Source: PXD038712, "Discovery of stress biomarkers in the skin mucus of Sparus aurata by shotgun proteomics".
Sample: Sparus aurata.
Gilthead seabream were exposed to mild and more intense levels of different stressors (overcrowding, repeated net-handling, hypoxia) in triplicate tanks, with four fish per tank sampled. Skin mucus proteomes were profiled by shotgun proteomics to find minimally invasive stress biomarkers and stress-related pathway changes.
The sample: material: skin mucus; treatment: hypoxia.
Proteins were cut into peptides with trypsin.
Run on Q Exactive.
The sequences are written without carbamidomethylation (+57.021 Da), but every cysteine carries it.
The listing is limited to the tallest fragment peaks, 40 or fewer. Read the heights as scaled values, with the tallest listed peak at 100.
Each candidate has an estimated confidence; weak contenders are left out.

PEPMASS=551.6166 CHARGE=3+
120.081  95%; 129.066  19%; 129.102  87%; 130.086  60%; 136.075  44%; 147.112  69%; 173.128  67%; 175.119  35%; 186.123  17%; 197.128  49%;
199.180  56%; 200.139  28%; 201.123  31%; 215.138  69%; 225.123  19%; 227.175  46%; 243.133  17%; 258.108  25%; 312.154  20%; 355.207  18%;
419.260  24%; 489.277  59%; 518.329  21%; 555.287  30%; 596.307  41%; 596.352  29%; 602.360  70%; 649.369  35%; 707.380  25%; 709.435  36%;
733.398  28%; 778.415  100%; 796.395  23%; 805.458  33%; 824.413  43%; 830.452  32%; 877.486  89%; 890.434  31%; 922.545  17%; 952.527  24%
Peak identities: 147.112 y1, 355.207 y3, 596.352 y5, 709.435 y6, 922.545 y8, 129.102 y1-H2O, 130.086 y1-NH3, 200.139 y2-H2O, 201.123 y2-NH3
Best hit: NDQELMNVLLQHAK
Reliability: fairly high
Theoretical neutral mass: 1651.8352 Da
Precursor mass error: -4.4 ppm
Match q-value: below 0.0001
Protein: SKI3 subunit of superkiller complex (SKIC3, A0A671Y6Z5)
Species: Sparus aurata
Stretches of unproven order: N1-M6, N7-V8, L10-Q11, H12-A13
Looks chimeric with: EISIQEFGVMVSGKK [z=3] - 243.133 b2, 419.260 y4, 518.329 y5, 649.369 y6, 805.458 y8, 952.527 y9